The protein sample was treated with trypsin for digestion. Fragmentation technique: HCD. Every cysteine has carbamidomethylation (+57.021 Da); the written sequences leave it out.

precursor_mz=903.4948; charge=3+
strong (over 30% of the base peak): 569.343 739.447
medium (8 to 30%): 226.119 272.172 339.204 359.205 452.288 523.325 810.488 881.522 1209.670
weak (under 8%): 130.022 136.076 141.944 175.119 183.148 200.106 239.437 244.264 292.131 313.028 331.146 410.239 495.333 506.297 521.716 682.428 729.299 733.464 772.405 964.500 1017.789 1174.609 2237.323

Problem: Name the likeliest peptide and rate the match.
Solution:
* PQLLAPLSFQNPVYQMAAGLPLSPR, 0.99

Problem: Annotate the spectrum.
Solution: {"136.076": "imm Y", "175.119": "y1", "200.106": "int. AAG", "226.119": "b2", "272.172": "y2", "292.131": "int. YQ", "331.146": "int. QMA", "339.204": "b3", "359.205": "y3", "452.288": "b4", "495.333": "a5", "506.297": "b5-NH3", "523.325": "b5", "569.343": "y5", "682.428": "y6", "733.464": "b7", "739.447": "y7", "810.488": "y8", "881.522": "y9", "1209.670": "b11"}

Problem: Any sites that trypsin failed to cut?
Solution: Zero missed sites.